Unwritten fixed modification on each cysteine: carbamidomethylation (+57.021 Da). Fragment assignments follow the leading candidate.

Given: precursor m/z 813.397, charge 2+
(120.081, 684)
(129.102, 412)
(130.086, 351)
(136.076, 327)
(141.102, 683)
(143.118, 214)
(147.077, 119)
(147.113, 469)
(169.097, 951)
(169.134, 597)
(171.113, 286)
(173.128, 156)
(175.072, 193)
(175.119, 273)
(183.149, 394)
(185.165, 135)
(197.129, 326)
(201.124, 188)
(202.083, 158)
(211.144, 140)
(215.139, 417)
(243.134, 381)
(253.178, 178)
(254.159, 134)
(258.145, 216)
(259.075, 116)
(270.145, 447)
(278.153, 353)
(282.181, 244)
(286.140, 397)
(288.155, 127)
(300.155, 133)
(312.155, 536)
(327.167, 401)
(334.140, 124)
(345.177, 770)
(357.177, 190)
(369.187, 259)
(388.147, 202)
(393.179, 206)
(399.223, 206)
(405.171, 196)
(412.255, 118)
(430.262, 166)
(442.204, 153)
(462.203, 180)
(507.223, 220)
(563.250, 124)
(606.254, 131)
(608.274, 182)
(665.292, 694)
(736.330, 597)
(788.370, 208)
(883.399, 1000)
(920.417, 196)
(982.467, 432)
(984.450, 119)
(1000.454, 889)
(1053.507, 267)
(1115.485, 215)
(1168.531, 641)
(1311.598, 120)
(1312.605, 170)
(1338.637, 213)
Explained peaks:
147.113	y1+ +K
278.153	y2+ +M
393.179	y3+ +D
507.223	y4+ +N
608.274	y5+ +T
665.292	y6+ +G
736.330	y7+ +A
883.399	y8+ +F
442.204	y8++
982.467	y9+ +V
1053.507	y10+ +A
1168.531	y11+ +D
1338.637	y13+ +GI
175.072	b2+ +SS
288.155	b3+ +L
345.177	b4+ +G
129.102	y1-H2O+
130.086	y1-NH3+
270.145	b3-H2O+
327.167	b4-H2O+
147.077	a2+
143.118	internal LG-CO
171.113	internal LG
173.128	internal SL-CO
201.124	internal SL
258.145	internal SLG
286.140	internal GID
300.155	internal IDA
357.177	internal GIDA
388.147	internal GTND
399.223	internal LGID
120.081	imm F
Assignment: SSLGIDAVFAGTNDMK - high
Share of listed intensity explained: 55%
Cleavages seen: 14 of 15
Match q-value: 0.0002
From protein: T-complex protein 1 subunit epsilon (cct-5, P47209)
Protein positions: 486-501
Precursor neutral mass: 1624.779 Da
Stretches of unproven order: none

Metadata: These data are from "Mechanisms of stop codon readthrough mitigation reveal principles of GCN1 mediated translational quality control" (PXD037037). Species in the dataset: Caenorhabditis elegans and Homo sapiens. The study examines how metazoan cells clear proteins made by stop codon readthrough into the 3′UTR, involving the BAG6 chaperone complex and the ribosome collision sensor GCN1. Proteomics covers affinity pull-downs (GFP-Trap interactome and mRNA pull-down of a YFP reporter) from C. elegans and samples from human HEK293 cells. The protease used was trypsin. Fragmentation was carried out by HCD, with Q Exactive HF as the instrument.